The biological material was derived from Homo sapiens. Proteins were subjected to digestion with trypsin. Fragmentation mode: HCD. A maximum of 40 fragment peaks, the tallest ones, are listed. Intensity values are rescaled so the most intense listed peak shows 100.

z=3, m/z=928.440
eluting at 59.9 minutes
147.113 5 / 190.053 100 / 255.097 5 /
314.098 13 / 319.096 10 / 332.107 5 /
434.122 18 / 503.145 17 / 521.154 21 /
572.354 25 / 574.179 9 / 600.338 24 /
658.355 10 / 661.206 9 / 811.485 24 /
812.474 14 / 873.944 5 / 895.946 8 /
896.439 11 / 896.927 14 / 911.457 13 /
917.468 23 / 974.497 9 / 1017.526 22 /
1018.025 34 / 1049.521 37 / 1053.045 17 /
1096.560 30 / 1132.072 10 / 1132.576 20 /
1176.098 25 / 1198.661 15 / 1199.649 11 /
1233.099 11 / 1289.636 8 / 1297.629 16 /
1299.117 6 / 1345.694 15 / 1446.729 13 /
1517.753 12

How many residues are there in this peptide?
Number of residues: 29.

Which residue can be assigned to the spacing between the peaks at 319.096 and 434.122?
Peak-to-peak difference 115.026; matches aspartate (D), residue mass 115.027.

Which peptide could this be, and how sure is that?
(ac)-M(ox)EDSASASLSSAAATGTSTSTPAAPTARK, 99%

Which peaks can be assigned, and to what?
147.11 [y1+]; 190.05 [b1+]; 255.10 [b2-CH4SO+]; 314.10 [int(EDS-H2O)]; 319.10 [b2+]; 332.11 [int(EDS)]; 434.12 [b3+]; 503.15 [b4-H2O+]; 521.15 [b4+]; 572.35 [y5+]; 574.18 [b5-H2O+]; 661.21 [b6-H2O+]; 811.49 [y8+]; 873.94 [y19++]; 917.47 [y20++]; 1017.53 [y22++]; 1018.03 [y22++ iso1]; 1053.05 [y23++]; 1096.56 [y24++]; 1132.07 [y25++]; 1132.58 [y25++ iso1]; 1233.10 [y27++]; 1297.63 [y28++]; 1345.69 [y14+]